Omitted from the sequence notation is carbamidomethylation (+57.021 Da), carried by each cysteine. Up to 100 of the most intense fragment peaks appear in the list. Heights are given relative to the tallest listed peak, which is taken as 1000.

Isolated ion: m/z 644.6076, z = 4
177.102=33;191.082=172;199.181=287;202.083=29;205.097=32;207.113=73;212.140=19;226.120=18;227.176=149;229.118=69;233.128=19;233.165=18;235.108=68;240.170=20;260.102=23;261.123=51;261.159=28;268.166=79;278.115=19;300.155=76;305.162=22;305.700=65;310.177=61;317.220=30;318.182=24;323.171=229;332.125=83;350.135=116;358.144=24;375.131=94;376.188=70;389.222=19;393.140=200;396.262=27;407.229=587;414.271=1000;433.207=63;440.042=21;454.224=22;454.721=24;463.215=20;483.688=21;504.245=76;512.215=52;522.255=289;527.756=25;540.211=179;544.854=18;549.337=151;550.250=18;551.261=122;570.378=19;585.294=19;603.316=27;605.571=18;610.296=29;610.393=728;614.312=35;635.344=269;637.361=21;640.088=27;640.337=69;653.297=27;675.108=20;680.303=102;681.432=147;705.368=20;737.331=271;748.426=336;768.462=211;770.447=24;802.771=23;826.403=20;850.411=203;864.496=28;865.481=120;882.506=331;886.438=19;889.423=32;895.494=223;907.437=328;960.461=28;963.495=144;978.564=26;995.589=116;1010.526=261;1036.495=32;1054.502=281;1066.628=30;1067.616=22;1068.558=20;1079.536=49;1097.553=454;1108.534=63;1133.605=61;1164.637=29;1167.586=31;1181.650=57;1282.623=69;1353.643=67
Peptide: IIPPQPMEGLGFLDALNSAPVPGIK via the M+1 peak
P(correct): 90%
Other candidates: none in contention
PTMs: none
Protein match: Serine/threonine-protein phosphatase 1 regulatory subunit 10 (PPP1R10, Q96QC0)
Residues the ladder does not order: P3-Q5, P6-G9, L10-G11, F12-L13, P20-V21, G23-K25
Assignments: 199.18 a2 | 227.18 b2 | 268.17 int(APV) | 300.16 int(EGL) | 305.70 y6++ | 317.22 y3 | 318.18 int(LGF) | 323.17 int(PPQ) | 358.14 int(PME) | 376.19 int(FLD) | 396.26 y4-H2O | 414.27 y4 | 433.21 int(GFLD) | 549.34 b5 | 551.26 int(PPQPM) | 610.39 y6 | 681.43 y7 | 768.46 y8 | 864.50 y9-H2O | 865.48 y9-NH3 | 882.51 y9 | 963.50 b9 | 978.56 y10-NH3 | 995.59 y10 | 1066.63 y11 | 1068.56 y21-H2O++ | 1133.61 b11 | 1164.64 y12-NH3 | 1181.65 y12

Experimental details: This one is from Homo sapiens. The sample: strain: U2OS; treatment: untreated; time: 0 h; extract: His10-SUMO-2 conjugate purification (denaturing). Enzymatic digestion was performed using trypsin. Fragmentation was carried out by HCD.